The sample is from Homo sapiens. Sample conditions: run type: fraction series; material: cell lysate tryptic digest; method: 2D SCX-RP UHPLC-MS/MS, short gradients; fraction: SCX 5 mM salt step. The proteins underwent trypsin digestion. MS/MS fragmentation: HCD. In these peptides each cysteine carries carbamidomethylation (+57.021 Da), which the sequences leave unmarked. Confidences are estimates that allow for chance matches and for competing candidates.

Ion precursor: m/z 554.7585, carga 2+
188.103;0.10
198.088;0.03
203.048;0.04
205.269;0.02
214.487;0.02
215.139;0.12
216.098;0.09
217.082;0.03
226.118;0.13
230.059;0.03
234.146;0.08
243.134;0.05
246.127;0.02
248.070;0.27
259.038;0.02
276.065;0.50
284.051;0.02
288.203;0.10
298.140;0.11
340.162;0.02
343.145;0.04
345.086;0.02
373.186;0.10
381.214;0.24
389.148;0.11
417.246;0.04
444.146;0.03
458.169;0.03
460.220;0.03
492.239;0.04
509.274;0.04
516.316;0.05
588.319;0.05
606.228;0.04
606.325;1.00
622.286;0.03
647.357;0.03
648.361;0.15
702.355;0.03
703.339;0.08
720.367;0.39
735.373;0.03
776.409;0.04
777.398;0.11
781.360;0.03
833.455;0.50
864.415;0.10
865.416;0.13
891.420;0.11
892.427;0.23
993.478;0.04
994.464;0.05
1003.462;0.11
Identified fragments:
606.325	y5
833.455	y7
276.065	b2
720.367	y6
248.070	a2
381.214	y3
226.118	int PQ
389.148	b3
373.186	int PQF
703.339	y6-NH3
234.146	y2
588.319	y5-H2O
993.478	y8
509.274	y4
492.239	y4-NH3
702.355	y6-H2O
460.220	int PQFS
340.162	int NPQ
259.038	b2-NH3
Hits:
- N(deam)CLNPQFSK - very strong
Modifications: deamidation on N1
Chemical formula: C47H73N13O16S
Calculated monoisotopic mass: 1107.5019 Da
Explained intensity: 63%
Organism: Homo sapiens
Measured neutral mass: 1107.502 Da
Order not shown by the fragments: S8-K9